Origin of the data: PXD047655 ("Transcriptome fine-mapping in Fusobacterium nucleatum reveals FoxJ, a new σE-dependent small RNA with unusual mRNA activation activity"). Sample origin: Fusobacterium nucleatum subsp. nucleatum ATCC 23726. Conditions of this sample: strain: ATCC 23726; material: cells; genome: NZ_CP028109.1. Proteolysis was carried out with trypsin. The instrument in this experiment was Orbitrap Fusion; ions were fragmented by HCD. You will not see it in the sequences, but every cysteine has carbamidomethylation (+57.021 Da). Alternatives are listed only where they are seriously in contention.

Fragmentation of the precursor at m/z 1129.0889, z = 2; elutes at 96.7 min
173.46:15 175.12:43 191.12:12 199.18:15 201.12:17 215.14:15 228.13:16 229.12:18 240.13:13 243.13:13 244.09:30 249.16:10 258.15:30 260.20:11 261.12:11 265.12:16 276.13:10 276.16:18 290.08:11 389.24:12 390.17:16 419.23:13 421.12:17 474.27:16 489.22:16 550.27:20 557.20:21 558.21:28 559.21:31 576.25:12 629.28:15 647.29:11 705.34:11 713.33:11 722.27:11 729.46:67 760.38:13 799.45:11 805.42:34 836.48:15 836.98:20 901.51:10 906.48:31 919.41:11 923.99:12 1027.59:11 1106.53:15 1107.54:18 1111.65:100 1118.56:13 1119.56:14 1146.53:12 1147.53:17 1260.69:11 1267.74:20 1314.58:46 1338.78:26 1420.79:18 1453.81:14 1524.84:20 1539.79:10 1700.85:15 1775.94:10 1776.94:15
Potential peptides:
* KACEMLADAGVPLGN[Deamidated]QTVLLR (confidence 90%)
Modified residues: deamidation on N15; Molecular formula: C96H165N27O31S2; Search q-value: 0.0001; Protein match: L-lysine 2,3-aminomutase (kamA, Q8RHX4); Location: 245-265; Organism: Fusobacterium nucleatum; Order taken from the database: K1-E4, M5-L6, G10-V11, P12-L13, G14-N15, Q16-L20
Fragment matches: y1 175.12, internal-AGV 228.13, internal-DAG 244.09, internal-CEM 421.12, b4 489.22, y6 729.46, y8 901.51, b8 919.41, y10 1111.65, b11 1146.53, b11+i 1147.53, y12 1267.74, y13 1338.78, y14 1453.81, y15 1524.84